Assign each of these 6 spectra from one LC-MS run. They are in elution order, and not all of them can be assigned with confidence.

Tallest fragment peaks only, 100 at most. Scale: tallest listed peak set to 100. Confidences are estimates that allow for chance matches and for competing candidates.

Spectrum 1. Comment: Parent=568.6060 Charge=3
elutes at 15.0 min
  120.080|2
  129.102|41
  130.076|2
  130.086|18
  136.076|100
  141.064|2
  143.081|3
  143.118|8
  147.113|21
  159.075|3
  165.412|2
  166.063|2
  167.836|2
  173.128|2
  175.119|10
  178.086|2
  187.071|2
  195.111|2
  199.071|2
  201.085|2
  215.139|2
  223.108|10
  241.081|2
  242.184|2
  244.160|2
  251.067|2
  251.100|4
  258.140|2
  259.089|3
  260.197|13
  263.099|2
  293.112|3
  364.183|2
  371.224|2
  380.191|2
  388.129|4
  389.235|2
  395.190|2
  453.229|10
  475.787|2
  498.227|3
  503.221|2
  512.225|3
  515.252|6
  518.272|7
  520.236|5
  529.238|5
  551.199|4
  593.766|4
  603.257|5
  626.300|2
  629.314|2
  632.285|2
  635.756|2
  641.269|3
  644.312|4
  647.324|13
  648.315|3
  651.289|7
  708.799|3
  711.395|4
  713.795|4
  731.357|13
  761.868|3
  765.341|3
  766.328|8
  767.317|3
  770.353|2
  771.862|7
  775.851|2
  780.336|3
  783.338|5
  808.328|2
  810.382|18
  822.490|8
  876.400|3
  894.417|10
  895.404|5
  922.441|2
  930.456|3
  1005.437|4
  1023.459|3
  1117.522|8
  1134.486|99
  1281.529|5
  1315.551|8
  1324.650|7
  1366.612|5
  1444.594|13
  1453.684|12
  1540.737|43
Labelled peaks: 136.076 [immonium Y] | 1540.737 [y(12)] | 129.102 [y(1)-H2O] | 147.113 [y(1)] | 130.086 [y(1)-NH3] | 810.382 [y(6)] | 647.324 [y(5)] | 1444.594 [b(11)] | 260.197 [y(2)] | 1453.684 [y(11)] | 894.417 [b(7)] | 223.108 [a(2)] | 1315.551 [b(10)] | 766.328 [b(6)] | 1324.650 [y(10)] | 518.272 [y(4)] | 651.289 [b(5)] | 520.236 [b(8)-H2O²⁺] | 529.238 [b(8)²⁺] | 388.129 [internal-EEE] | 713.795 [b(11)-H2O²⁺] | 593.766 [b(9)²⁺] | 251.100 [b(2)] | 293.112 [internal-YE] | 259.089 [internal-EE] | 761.868 [y(12)-H2O²⁺] | 876.400 [b(7)-H2O] | 629.314 [y(5)-H2O] | 241.081 [internal-EE-H2O] | 242.184 [y(2)-H2O] | 371.224 [y(3)-H2O] | 770.353 [b(12)-H2O²⁺] | 389.235 [y(3)]
Best hit: YSEK(+14.02)EDKYEEEIK
Chance of being right: 65%
Next best: YSEKE(+14.02)DKYEEEIK (prob. 15%)
Positional isomers that this scan does not fully resolve.

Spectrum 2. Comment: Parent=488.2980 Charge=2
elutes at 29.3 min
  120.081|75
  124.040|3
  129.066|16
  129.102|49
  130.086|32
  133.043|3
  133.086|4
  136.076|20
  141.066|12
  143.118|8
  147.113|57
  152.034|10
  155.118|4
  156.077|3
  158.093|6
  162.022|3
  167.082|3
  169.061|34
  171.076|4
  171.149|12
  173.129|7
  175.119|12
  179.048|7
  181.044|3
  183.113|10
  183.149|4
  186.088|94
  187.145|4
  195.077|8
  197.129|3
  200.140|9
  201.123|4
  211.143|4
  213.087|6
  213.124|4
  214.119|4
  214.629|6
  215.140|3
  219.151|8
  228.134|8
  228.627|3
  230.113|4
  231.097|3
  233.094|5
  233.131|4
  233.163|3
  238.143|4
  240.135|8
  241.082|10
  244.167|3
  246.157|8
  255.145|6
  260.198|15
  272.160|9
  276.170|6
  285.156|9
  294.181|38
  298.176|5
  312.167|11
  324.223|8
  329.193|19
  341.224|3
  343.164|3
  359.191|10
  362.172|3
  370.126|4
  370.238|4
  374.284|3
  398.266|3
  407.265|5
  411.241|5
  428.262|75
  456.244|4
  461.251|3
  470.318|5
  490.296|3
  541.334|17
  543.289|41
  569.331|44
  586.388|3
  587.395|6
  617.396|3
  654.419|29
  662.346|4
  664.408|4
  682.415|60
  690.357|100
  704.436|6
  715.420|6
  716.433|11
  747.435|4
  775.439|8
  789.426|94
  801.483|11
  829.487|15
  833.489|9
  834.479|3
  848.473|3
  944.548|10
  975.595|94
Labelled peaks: 120.081 [immonium F] | 682.415 [b(6)] | 147.113 [y(1)] | 129.102 [y(1)-H2O] | 569.331 [b(5)] | 294.181 [y(2)] | 130.086 [y(1)-NH3] | 654.419 [a(6)] | 541.334 [a(5)] | 829.487 [b(7)] | 801.483 [a(7)] | 359.191 [b(3)] | 272.160 [b(2)] | 833.489 [y(7)] | 276.170 [y(2)-H2O] | 704.436 [y(6)] | 298.176 [internal-SPL] | 407.265 [y(3)] | 664.408 [b(6)-H2O] | 456.244 [b(4)] | 244.167 [a(2)] | 617.396 [y(5)] | 228.627 [b(4)²⁺]
Best hit: K(+14.02)ESPLLFK
Chance of being right: 85%

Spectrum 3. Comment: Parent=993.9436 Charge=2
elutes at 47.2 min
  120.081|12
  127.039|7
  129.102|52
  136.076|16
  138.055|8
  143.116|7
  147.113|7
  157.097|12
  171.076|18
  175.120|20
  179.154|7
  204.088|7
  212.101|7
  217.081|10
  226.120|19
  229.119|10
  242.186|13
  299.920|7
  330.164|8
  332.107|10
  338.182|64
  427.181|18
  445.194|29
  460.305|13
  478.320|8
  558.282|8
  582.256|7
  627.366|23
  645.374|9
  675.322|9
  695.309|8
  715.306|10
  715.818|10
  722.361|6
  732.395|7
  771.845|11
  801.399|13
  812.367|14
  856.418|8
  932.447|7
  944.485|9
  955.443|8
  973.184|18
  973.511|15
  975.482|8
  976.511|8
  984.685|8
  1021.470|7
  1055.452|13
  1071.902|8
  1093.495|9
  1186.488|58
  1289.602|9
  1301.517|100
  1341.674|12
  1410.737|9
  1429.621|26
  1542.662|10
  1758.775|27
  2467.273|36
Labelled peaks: 1301.517 [y(10)] | 338.182 [y(2)] | 1186.488 [y(9)] | 445.194 [b(4)] | 1758.775 [y(14)] | 1429.621 [y(11)] | 175.120 [y(1)] | 427.181 [b(4)-H2O] | 136.076 [immonium Y] | 812.367 [y(6)] | 242.186 [internal-LK] | 1055.452 [y(8)] | 801.399 [b(7)] | 771.845 [y(12)²⁺] | 217.081 [internal-SE] | 229.119 [b(2)] | 1542.662 [y(12)] | 715.306 [y(11)²⁺] | 332.107 [internal-DSE] | 330.164 [internal-SEL] | 558.282 [b(5)] | 932.447 [b(8)] | 582.256 [y(4)]
Best hit: LDSELKN(+0.98)MQDMVEDYR
Chance of being right: 99%

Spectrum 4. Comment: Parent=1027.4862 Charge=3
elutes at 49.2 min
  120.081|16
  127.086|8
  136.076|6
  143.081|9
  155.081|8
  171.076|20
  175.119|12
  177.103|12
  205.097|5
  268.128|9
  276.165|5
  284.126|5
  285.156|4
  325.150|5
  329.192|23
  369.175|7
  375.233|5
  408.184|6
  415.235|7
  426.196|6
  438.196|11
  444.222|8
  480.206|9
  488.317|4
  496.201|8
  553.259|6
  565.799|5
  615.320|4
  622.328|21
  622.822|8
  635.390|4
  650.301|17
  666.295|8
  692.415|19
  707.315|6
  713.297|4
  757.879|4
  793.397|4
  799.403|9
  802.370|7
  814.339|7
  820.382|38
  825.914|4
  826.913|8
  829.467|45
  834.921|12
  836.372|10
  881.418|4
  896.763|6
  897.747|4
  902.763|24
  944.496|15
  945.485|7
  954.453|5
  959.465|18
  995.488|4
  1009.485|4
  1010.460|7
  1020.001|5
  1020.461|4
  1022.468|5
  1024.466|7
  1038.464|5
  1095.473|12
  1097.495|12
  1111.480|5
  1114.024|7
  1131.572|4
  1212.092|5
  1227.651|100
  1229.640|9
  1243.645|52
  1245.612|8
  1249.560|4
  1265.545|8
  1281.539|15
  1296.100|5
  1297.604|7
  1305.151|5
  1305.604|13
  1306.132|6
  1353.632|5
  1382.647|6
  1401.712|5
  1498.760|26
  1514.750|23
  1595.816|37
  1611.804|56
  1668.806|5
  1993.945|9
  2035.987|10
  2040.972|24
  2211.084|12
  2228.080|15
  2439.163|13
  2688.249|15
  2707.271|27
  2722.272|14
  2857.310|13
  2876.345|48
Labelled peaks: 1611.804 [y(15)] | 1243.645 [y(11)] | 2876.345 [y(29)] | 829.467 [y(7)] | 2040.972 [y(20)] | 1514.750 [y(14)] | 622.328 [y(11)²⁺] | 692.415 [y(6)] | 120.081 [immonium F] | 2688.249 [b(28)-H2O] | 944.496 [y(8)] | 834.921 [y(16)²⁺] | 175.119 [y(1)] | 2211.084 [y(22)] | 177.103 [a(2)] | 268.128 [internal-P(+15.99)GP] | 496.201 [internal-P(+15.99)P(+15.99)GPD] | 415.235 [y(7)²⁺] | 369.175 [internal-PP(+15.99)GT] | 553.259 [internal-P(+15.99)GPDGL] | 1353.632 [b(28)²⁺] | 565.799 [y(10)²⁺] | 205.097 [b(2)] | 276.165 [y(2)] | 1401.712 [y(13)] | 1212.092 [y(24)²⁺] | 1022.468 [b(11)-H2O] | 284.126 [internal-P(+15.99)GP(+15.99)] | 325.150 [internal-GPP(+15.99)G] | 375.233 [y(3)] | 1668.806 [y(16)] | 825.914 [y(16)-H2O²⁺] | 635.390 [y(5)] | 757.879 [y(14)²⁺] | 488.317 [y(4)]
Best hit: GFP(+15.99)GP(+15.99)P(+15.99)GPDGLPGSMGPP(+15.99)GTP(+15.99)SVDHGFLVTR
Chance of being right: 40%
Next best: GFP(+15.99)GPP(+15.99)GP(+15.99)DGLPGSMGPP(+15.99)GTP(+15.99)SVDHGFLVTR (prob. 20%); GFPGP(+15.99)P(+15.99)GPDGLP(+15.99)GSMGPP(+15.99)GTP(+15.99)SVDHGFLVTR (prob. 5%)
Positional isomers that this scan does not fully resolve.

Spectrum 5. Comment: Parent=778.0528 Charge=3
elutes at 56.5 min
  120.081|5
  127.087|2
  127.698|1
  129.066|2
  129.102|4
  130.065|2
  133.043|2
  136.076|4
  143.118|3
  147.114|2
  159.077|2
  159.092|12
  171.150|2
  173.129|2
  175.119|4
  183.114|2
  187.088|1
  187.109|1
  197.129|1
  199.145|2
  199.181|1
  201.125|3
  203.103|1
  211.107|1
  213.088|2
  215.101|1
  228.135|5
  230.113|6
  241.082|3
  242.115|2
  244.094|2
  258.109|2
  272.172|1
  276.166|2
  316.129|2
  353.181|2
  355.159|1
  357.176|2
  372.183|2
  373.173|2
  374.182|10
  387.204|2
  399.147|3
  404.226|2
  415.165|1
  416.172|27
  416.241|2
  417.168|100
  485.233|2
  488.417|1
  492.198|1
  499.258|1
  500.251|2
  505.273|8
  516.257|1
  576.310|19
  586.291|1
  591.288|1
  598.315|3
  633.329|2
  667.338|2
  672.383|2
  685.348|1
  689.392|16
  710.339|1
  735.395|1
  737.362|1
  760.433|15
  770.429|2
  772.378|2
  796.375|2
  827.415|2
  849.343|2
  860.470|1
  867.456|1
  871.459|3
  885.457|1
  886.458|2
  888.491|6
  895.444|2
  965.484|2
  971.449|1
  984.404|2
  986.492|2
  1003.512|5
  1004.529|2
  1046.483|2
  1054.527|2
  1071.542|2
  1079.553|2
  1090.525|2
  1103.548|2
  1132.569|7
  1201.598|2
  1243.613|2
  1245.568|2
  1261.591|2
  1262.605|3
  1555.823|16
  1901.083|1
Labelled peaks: 576.310 [y(5)] | 689.392 [y(6)] | 760.433 [y(7)] | 159.092 [immonium W] | 505.273 [y(4)] | 1132.569 [y(10)] | 888.491 [y(8)] | 1003.512 [y(9)] | 228.135 [b(2)] | 175.119 [y(1)] | 598.315 [b(5)] | 871.459 [y(8)-NH3] | 276.166 [y(2)] | 772.378 [b(7)] | 404.226 [y(3)] | 357.176 [b(3)] | 1054.527 [b(9)-NH3] | 1071.542 [b(9)] | 1261.591 [y(11)] | 667.338 [b(6)-H2O] | 485.233 [b(4)] | 387.204 [y(3)-NH3] | 1243.613 [y(11)-H2O] | 986.492 [y(9)-NH3] | 885.457 [b(8)] | 867.456 [b(8)-H2O] | 211.107 [b(2)-NH3] | 685.348 [b(6)]
Best hit: VQEQLSSLWEEN(+0.98)QALATQTR
Chance of being right: 98%

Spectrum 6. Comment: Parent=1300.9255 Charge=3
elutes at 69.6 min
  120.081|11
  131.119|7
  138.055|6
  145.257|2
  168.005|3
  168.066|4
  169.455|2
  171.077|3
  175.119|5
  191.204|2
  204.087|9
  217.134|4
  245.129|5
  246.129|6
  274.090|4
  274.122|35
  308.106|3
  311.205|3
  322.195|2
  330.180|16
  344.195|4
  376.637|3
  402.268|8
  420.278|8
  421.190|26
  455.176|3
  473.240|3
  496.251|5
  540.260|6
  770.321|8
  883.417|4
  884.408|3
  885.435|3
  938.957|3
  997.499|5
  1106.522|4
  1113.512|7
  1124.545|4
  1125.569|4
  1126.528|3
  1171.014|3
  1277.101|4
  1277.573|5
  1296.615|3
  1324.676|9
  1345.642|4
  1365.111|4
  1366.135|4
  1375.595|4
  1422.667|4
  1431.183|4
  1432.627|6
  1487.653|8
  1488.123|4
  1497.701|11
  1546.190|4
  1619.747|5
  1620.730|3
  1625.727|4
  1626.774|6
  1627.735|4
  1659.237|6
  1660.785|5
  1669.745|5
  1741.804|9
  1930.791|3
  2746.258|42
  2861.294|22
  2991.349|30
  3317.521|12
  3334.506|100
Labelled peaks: 274.122 [b(2)] | 421.190 [b(3)] | 2861.294 [y(26)] | 120.081 [immonium F] | 1497.701 [y(13)] | 770.321 [y(6)] | 1626.774 [y(14)] | 246.129 [a(2)] | 175.119 [y(1)] | 496.251 [y(4)] | 1277.101 [y(23)²⁺] | 883.417 [y(7)] | 1422.667 [y(12)-H2O] | 1365.111 [y(25)-H2O²⁺] | 344.195 [internal-PFV] | 455.176 [internal-C(+57.02)FF] | 938.957 [y(16)²⁺] | 473.240 [internal-PFVE]
Best hit: LC(+57.02)FFPFVENGHSESSGQTHLEGDTVQ(+0.98)IIC(+57.02)NTGYR
Chance of being right: 20%
Next best: LC(+57.02)FFPFVENGHSESSGQTHLEGDTVQIIC(+57.02)N(+0.98)TGYR (prob. 10%)
Positional isomers that this scan does not fully resolve.

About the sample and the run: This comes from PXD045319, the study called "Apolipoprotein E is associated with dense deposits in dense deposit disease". Taxon: Homo sapiens. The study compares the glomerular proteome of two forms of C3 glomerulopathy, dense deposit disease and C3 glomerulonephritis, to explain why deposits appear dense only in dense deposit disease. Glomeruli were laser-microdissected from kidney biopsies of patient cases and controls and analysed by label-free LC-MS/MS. Conditions of this sample: material: laser-microdissected glomeruli (FFPE kidney biopsy). Enzymatic digestion was performed using trypsin.